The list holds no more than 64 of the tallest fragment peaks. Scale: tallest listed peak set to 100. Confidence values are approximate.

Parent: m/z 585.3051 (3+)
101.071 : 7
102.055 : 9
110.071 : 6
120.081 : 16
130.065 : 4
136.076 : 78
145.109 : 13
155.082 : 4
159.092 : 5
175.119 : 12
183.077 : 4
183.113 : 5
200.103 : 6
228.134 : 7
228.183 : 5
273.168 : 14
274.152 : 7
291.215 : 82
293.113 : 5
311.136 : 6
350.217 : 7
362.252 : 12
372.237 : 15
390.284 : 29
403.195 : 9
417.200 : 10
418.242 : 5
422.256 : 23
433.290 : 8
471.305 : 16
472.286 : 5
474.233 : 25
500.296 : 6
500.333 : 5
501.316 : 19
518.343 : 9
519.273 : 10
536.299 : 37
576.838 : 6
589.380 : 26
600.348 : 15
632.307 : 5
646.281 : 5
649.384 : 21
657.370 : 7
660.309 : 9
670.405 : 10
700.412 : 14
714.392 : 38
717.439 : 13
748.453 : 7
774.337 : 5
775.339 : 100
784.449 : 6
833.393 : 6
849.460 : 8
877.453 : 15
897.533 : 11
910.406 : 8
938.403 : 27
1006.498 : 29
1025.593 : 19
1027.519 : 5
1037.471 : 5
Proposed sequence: (+144.10)-EEAWDYVQAQVK(+144.10)
Est. probability: 99%
Modifications: an iTRAQ 4-plex tag on the N-terminus and an iTRAQ 4-plex tag on K12
Molecular formula: C74[13C]6H120N18[15N]2O24
Calculated monoisotopic mass: 1752.8926 Da
Precursor error: +0.5 ppm
Cleavages seen: 11 of 11
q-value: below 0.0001
Neutral mass: 1752.893 Da
Stretches of unproven order: none
Peak identities:
immonium Q 101.071
immonium E 102.055
immonium Y 136.076
cleaved tag 145.109
immonium W 159.092
int. QA 200.103
int. VQ 228.134
b1 274.152
y1 291.215
y2 390.284
b2 403.195
b3 474.233
y3-H2O 500.333
y3-NH3 501.316
y3 518.343
y4 589.380
b4 660.309
y5-NH3 700.412
y5 717.439
b5 775.339
p++ 877.453
a6 910.406
b6 938.403
b7 1037.471

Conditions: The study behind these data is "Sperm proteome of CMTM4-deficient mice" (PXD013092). The sample originates from Mus musculus. Sample details: material: sperm; itraq mix: Cmtm4 knockout and wild type. Peptides were produced with trypsin as the protease. Recorded on Q Exactive.